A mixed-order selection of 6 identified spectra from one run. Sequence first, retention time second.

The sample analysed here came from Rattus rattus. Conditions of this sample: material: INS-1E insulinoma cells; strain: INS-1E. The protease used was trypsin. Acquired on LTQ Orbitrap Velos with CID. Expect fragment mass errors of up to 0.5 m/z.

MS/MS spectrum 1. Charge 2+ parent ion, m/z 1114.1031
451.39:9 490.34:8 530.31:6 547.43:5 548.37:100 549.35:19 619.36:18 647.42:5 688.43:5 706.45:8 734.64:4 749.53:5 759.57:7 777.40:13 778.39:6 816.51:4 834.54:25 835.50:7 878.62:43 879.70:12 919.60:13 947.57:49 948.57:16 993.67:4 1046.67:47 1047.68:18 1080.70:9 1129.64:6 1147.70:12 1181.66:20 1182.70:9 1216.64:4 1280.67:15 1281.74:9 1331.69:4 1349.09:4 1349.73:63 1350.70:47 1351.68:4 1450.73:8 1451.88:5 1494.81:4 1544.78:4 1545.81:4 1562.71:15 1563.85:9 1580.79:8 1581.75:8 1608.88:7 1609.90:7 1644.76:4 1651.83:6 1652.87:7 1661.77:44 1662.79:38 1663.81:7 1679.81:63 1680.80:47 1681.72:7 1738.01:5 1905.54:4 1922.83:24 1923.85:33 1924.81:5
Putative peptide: (itraq8)-GQESAGIVTSDGSSVPK(itraq8) (0.99)
Fragment assignments: y1 at 451.39; b2 at 490.34; y2-H2O at 530.31; y2 at 548.37; y2 13C at 549.35; b3 at 619.36; y3 at 647.42; b4-H2O at 688.43; b4 at 706.45; y4 at 734.64; a5 at 749.53; b5-H2O at 759.57; b5 at 777.40; b5 13C at 778.39; b6-H2O at 816.51; b6 at 834.54; b6 13C at 835.50; y6 at 878.62; y6 13C at 879.70; a7 at 919.60; b7 at 947.57; b7 13C at 948.57; y7 at 993.67; b8 at 1046.67; b8 13C at 1047.68; y8 at 1080.70; b9-H2O at 1129.64; b9 at 1147.70; y9 at 1181.66; y9 13C at 1182.70; b10-H2O at 1216.64; y10 at 1280.67; y10 13C at 1281.74; b11-H2O at 1331.69; b11 at 1349.73; b11 13C at 1350.70; y12 at 1450.73; y12 13C at 1451.88; b14-H2O at 1562.71; b14-H2O 13C at 1563.85; b14 at 1580.79; b14 13C at 1581.75; y14 at 1608.88; y14 13C at 1609.90; a15 at 1651.83; b15-H2O at 1661.77; b15-H2O 13C at 1662.79; b15 at 1679.81; b15 13C at 1680.80; y15 at 1738.01
Recorded at 36.1 min

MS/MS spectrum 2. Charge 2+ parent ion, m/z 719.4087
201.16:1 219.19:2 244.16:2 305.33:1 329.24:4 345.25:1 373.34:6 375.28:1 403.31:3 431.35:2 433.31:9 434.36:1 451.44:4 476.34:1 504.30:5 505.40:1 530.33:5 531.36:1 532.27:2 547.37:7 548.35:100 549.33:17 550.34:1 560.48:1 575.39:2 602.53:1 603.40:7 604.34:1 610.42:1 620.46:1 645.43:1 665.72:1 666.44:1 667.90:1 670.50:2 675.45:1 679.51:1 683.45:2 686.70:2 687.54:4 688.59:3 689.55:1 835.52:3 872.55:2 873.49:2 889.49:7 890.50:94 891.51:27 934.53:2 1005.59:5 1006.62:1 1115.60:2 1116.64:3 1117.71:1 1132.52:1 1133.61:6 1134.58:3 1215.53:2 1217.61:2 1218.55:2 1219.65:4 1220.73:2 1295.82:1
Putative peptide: (itraq8)-QAVDGDPK(itraq8) (0.98)
Fragment assignments: b1 at 433.31; y1 at 451.44; b2 at 504.30; b2 13C at 505.40; y2-H2O at 530.33; y2 at 548.35; y2 13C at 549.33; b3 at 603.40; b3 13C at 604.34; y5 at 835.52; b6-H2O at 872.55; b6-NH3 at 873.49; b6 at 890.50; b6 13C at 891.51; y6 at 934.53; y7 at 1005.59; y7 13C at 1006.62
Recorded at 14.2 min

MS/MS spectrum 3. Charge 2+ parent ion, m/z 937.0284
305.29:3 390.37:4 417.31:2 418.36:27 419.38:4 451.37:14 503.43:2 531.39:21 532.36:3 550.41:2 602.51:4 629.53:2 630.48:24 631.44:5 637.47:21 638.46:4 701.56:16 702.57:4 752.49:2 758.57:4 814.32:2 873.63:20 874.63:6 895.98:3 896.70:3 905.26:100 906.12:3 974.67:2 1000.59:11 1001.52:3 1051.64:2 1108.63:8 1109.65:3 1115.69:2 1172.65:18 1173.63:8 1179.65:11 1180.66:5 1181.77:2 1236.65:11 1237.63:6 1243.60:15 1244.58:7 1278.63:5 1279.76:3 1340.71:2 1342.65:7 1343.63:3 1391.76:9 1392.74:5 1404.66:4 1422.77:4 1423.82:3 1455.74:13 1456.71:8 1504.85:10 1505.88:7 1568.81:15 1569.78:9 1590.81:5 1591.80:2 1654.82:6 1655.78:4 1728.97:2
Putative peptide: (itraq8)-ILVAGDTM(ox)DSVK(itraq8) (0.99)
Fragment assignments: a1 at 390.37; b1 at 418.36; b1 13C at 419.38; y1 at 451.37; a2 at 503.43; b2 at 531.39; y2 at 550.41; a3 at 602.51; b3 at 630.48; b3 13C at 631.44; y3 at 637.47; y3 13C at 638.46; b4 at 701.56; b4 13C at 702.57; y4 at 752.49; b5 at 758.57; b6 at 873.63; b6 13C at 874.63; b7 at 974.67; y6 at 1000.59; y6 13C at 1001.52; y7 at 1115.69; y8 at 1172.65; y8 13C at 1173.63; b9 at 1236.65; b9 13C at 1237.63; y9 at 1243.60; y9 13C at 1244.58; y10 at 1342.65; y10 13C at 1343.63; b11 at 1422.77; b11 13C at 1423.82; y11 at 1455.74; y11 13C at 1456.71
Recorded at 44.4 min

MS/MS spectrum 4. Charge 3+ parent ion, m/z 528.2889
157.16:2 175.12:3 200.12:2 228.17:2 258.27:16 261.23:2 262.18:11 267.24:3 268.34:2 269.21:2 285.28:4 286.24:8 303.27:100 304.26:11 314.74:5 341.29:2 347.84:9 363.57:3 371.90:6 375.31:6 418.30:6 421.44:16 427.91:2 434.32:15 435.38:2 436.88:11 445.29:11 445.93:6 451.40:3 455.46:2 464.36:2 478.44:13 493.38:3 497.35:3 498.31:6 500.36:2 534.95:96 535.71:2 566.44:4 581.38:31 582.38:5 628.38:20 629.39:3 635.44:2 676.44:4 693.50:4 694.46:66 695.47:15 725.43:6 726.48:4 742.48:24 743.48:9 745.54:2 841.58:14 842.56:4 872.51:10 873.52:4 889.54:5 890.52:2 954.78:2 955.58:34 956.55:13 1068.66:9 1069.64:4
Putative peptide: (itraq8)-EFLFNLPDQR (0.99)
Fragment assignments: y1-H2O at 157.16; y1 at 175.12; y4^2 at 258.27; y2-H2O at 285.28; y2-NH3 at 286.24; y2 at 303.27; y5^2 at 314.74; b3^2 at 347.84; y6^2 at 371.90; y3 at 418.30; b4^2 at 421.44; b1 at 434.32; b1 13C at 435.38; y7^2 at 445.29; b5^2 at 478.44; y4-H2O at 497.35; y4-NH3 at 498.31; b6^2 at 534.95; y9-H2O^2 at 566.44; b2 at 581.38; b2 13C at 582.38; y5 at 628.38; y5 13C at 629.39; b3-H2O at 676.44; b3 at 694.46; b3 13C at 695.47; y6-NH3 at 725.43; y6 at 742.48; y6 13C at 743.48; b4 at 841.58; b4 13C at 842.56; y7-NH3 at 872.51; y7-NH3 13C at 873.52; y7 at 889.54; y7 13C at 890.52; b5 at 955.58; b5 13C at 956.55; b6 at 1068.66; b6 13C at 1069.64
Recorded at 55.7 min

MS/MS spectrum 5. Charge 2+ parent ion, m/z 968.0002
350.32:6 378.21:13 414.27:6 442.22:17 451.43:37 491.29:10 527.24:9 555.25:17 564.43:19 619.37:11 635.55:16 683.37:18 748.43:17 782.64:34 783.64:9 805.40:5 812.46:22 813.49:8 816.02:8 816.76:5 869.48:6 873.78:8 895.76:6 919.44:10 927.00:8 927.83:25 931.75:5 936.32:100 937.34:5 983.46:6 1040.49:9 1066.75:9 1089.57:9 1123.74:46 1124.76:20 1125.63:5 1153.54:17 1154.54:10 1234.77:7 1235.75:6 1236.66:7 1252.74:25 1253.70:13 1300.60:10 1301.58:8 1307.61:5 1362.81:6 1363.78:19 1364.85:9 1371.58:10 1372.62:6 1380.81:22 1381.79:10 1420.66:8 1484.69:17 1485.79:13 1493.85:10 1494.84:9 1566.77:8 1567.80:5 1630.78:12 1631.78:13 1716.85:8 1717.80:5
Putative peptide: (ac)-M(ox)DHLQEGNGIFALK(itraq8) (0.99)
Fragment assignments: a3 at 414.27; b3 at 442.22; y1 at 451.43; a4 at 527.24; b4 at 555.25; y2 at 564.43; y3 at 635.55; b5 at 683.37; y4 at 782.64; y4 13C at 783.64; b6 at 812.46; b6 13C at 813.49; y12^2 at 816.02; b7 at 869.48; y13^2 at 873.78; y5 at 895.76; b8 at 983.46; b9 at 1040.49; y7 at 1066.75; y8 at 1123.74; y8 13C at 1124.76; b10 at 1153.54; b10 13C at 1154.54; y9-H2O at 1234.77; y9 at 1252.74; y9 13C at 1253.70; b11 at 1300.60; b11 13C at 1301.58; y10-H2O at 1362.81; y10-NH3 at 1363.78; y10-NH3 13C at 1364.85; b12 at 1371.58; b12 13C at 1372.62; y10 at 1380.81; y10 13C at 1381.79; b13 at 1484.69; b13 13C at 1485.79; y11 at 1493.85; y11 13C at 1494.84
Recorded at 51.1 min

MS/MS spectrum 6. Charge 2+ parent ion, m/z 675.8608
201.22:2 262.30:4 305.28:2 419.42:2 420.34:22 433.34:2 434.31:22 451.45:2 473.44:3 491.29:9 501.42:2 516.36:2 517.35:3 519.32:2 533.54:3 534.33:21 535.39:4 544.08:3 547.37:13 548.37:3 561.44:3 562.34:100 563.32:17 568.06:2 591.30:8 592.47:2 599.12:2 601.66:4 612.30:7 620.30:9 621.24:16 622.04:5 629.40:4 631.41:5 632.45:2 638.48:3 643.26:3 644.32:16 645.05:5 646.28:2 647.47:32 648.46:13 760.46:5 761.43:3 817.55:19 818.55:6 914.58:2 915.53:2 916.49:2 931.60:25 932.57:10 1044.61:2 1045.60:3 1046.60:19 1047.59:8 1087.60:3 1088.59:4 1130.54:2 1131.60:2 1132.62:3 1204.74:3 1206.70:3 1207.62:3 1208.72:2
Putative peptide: (itraq8)-DNPETTLTR (0.95)
Fragment assignments: b1 at 420.34; y4-NH3 at 473.44; b2-H2O at 516.36; b2-NH3 at 517.35; b2 at 534.33; b2 13C at 535.39; y5 at 591.30; y5 13C at 592.47; b3 at 631.41; b3 13C at 632.45; b4 at 760.46; b4 13C at 761.43; y7 at 817.55; y7 13C at 818.55; y8-NH3 at 914.58; y8-NH3 13C at 915.53; y8 at 931.60; y8 13C at 932.57
Recorded at 21.7 min